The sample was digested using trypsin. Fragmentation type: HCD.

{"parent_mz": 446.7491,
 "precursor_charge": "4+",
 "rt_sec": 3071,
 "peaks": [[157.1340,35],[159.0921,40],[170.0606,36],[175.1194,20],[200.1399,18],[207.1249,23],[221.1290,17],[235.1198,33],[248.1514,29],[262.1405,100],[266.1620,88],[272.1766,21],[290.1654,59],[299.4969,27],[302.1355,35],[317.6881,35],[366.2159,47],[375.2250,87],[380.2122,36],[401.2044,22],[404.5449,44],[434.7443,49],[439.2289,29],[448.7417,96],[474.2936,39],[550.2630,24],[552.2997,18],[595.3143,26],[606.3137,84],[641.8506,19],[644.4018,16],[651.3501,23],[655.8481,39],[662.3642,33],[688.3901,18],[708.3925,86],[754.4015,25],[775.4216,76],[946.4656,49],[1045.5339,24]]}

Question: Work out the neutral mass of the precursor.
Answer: (m/z − 1.00728) × 4 = 1782.967 Da.

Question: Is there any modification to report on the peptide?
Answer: No, none to report.

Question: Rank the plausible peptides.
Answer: {"HKPEGLPHISDVVLDK": "99%"}

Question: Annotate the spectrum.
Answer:
ion	m/z
internal PH-CO	207.1249
internal PH	235.1198
b2-H2O+	248.1514
y2+	262.1405
b2+	266.1620
b8+++	299.4969
internal SDV	302.1355
y3+	375.2250
b7++	380.2122
internal SDVV	401.2044
b11+++	404.5449
b8++	448.7417
y4+	474.2936
internal PHISD	550.2630
b11++	606.3137
b12++	655.8481
b6+	662.3642
y6+	688.3901
y7+	775.4216

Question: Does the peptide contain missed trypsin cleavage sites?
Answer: Missed cleavages: none.

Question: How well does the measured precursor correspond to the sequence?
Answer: The calculated m/z is 446.7480, so the error is +2.5 ppm.

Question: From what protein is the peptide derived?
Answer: Eukaryotic translation initiation factor 4 gamma 1a isoform X1 (eif4g1a, A0A8M3B020), residues 662 to 677.